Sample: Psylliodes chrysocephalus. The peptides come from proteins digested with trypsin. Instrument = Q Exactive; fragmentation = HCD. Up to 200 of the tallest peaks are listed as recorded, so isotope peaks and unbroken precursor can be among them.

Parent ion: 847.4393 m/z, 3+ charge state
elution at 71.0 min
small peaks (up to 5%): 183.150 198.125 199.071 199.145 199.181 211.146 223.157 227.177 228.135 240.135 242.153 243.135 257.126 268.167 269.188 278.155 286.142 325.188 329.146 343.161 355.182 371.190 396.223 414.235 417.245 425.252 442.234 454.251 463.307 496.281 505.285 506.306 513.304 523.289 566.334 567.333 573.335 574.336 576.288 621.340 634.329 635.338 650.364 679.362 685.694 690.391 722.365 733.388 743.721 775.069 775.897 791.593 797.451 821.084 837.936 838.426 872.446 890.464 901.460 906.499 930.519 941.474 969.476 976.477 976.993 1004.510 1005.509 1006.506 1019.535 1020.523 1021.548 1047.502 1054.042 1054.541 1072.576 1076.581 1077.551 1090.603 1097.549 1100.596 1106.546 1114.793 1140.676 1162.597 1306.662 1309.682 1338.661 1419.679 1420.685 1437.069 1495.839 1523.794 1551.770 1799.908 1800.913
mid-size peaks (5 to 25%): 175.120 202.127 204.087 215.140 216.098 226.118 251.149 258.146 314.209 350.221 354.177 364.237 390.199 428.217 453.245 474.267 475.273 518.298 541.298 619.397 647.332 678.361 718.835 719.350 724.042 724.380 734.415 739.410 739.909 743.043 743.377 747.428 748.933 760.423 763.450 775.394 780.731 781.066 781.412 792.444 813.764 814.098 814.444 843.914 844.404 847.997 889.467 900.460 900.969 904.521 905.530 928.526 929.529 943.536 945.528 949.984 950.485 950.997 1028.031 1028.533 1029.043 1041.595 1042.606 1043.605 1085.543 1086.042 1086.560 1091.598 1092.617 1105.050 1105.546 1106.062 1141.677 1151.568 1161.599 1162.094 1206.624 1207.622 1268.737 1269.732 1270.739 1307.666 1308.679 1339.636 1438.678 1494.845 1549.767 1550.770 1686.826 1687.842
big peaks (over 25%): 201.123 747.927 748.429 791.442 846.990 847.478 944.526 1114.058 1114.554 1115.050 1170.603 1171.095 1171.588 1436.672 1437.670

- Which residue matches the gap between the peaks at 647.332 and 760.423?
  gap=113.091; residue=leucine or isoleucine (L/I); residue mass=113.084

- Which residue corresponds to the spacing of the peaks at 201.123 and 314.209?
  Between the peaks lies a gap of 113.086, matching leucine or isoleucine (L/I), for which the residue mass is 113.084.

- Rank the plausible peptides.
  SIIGN[Deamidated]GVVIHLPGMFDEIEKNEK (99%)

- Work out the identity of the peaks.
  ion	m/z
int LP-CO	183.150
int VV	199.145
int II-CO	199.181
b2	201.123
b2 M+1	202.127
int LP	211.146
int EI-CO	215.140
int IH-CO	223.157
int II	227.177
int EI	243.135
int IH	251.149
y2-H2O	258.146
int LPG	268.167
int IGN[Deamidated]	286.142
b3	314.209
int GN[Deamidated]GV	329.146
int IGN[Deamidated]G	343.161
int VIH	350.221
int IHL	364.237
y3	390.199
int VIHL	463.307
b10(2+)	496.281
y4	518.298
y9(2+)	576.288
b13-NH3(2+)	621.340
y5	647.332
y12(2+)	718.835
y20(3+)	743.043
y20(3+) M+1	743.377
y6	760.423
y13(2+)	775.394
y13(2+) M+1	775.897
y14(2+)	843.914
y7-NH3	872.446
y7	889.467
y7 M+1	890.464
y15(2+)	900.460
y15(2+) M+1	900.969
y16-NH3(2+)	941.474
y16(2+)	949.984
y16(2+) M+1	950.485
y8	1004.510
y8 M+1	1005.509
y8 M+2	1006.506
y18-NH3(2+)	1019.535
y18(2+)	1028.031
y18(2+) M+1	1028.533
y18(2+) M+2	1029.043
y19(2+)	1085.543
y19(2+) M+1	1086.042
y20-H2O(2+)	1105.050
y20-NH3(2+)	1105.546
y20(2+)	1114.058
y20(2+) M+1	1114.554
y20(2+) M+2	1115.050
y9	1151.568
y21-H2O(2+)	1161.599
y21-H2O(2+) M+1	1162.094
y21-H2O(2+) M+2	1162.597
y21(2+)	1170.603
y21(2+) M+1	1171.095
y21(2+) M+2	1171.588
y11	1339.636
y12-NH3	1419.679
y12-NH3 M+1	1420.685
y12	1436.672
y12 M+1	1437.670
y12 M+2	1438.678
y13	1549.767
y13 M+1	1550.770
y13 M+2	1551.770
y14	1686.826
y14 M+1	1687.842
y15	1799.908
y15 M+1	1800.913